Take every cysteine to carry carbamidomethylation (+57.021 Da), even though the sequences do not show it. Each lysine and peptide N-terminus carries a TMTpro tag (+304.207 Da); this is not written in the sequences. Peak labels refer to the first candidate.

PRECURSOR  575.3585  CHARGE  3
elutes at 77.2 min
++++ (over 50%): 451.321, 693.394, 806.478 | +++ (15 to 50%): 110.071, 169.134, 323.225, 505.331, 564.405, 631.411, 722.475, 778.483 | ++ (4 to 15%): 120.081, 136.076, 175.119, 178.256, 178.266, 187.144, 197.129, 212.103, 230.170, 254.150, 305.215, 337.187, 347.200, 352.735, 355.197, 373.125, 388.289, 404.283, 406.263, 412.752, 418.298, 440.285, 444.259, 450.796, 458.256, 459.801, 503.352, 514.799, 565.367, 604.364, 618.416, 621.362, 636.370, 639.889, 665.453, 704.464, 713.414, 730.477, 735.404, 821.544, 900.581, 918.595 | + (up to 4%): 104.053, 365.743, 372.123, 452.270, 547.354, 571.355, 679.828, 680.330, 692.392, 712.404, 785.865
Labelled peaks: {"imm(M)": 104.053, "PV-CO internal": 169.134, "PV internal": 197.129, "PVG internal": 254.150, "tag ion": 305.215, "y4-H2O^2+": 352.735, "PVGT internal": 355.197, "b1": 406.263, "y6-H2O^2+": 450.796, "y1": 451.321, "y6^2+": 459.801, "b2": 505.331, "y2": 564.405, "b3": 636.370, "y3": 665.453, "b4": 693.394, "y4-H2O": 704.464, "y4": 722.475, "a5": 778.483, "b5": 806.478, "y5": 821.544, "y6-H2O": 900.581, "y6": 918.595}
What it could be:
- TVMGLPVGTLK - near certain, 99%
Mods: only the fixed ones; Molecular formula: C66[13C]14H140N14[15N]4O20S; Bond coverage: 10 of 10; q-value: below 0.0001; Taxon: Mus musculus; Residues the ladder does not order: none

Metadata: The sample analysed here came from Mus musculus. The sample: material: heart. Cleavage enzyme: trypsin. Acquisition details: instrument Orbitrap Fusion Lumos, fragmentation HCD.